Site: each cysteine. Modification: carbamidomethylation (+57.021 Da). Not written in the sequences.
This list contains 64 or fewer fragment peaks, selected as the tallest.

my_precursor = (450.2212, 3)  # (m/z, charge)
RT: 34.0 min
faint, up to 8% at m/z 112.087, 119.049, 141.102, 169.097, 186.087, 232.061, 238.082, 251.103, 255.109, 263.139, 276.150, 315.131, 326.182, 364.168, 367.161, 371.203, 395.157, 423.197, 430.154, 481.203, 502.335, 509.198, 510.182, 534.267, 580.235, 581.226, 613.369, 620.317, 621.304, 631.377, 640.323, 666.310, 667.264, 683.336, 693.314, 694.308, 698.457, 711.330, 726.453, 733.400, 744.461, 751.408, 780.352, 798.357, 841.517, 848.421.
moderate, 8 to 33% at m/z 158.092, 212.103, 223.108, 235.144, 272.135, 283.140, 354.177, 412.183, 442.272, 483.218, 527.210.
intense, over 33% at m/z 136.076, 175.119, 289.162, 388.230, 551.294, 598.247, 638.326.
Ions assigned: 112.087 = Imm-R-NH3, 136.076 = Imm-Y, 141.102 = a2, 158.092 = y1-NH3, 169.097 = b2, 175.119 = y1, 186.087 = int. NA, 212.103 = int. PN, 223.108 = int. SY-CO, 235.144 = int. YV-CO, 251.103 = int. SY, 263.139 = int. YV, 272.135 = y2-NH3, 276.150 = y4++, 283.140 = b3, 289.162 = y2, 315.131 = int. NAE, 326.182 = a4, 354.177 = b4, 371.203 = y3-NH3, 388.230 = y3, 412.183 = int. PNAE, 430.154 = int. NAED, 483.218 = b5, 527.210 = int. PNAED, 534.267 = y4-NH3, 551.294 = y4, 580.235 = b6-H2O, 598.247 = b6, 620.317 = y5-H2O, 621.304 = y5-NH3, 638.326 = y5, 683.336 = a7, 693.314 = b7-H2O, 694.308 = b7-NH3, 711.330 = b7, 733.400 = y6-H2O, 751.408 = y6, 780.352 = b8-H2O, 798.357 = b8, 848.421 = y7-H2O
Top hit: APNAEDLSYVNR (99%)
Formula: C57H89N17O21 | Precursor mass error: -0.1 ppm | Matched intensity: 87% | From protein: Putative nuclease HARBI1 (HARBI1, Q96MB7) | Protein positions: 157-168 | Protein's organism: Homo sapiens | Neutral mass: 1347.642 Da | Order taken from the database: A1-P2

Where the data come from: Derived from Homo sapiens. Digestion was done with trypsin. Dissociation method: HCD.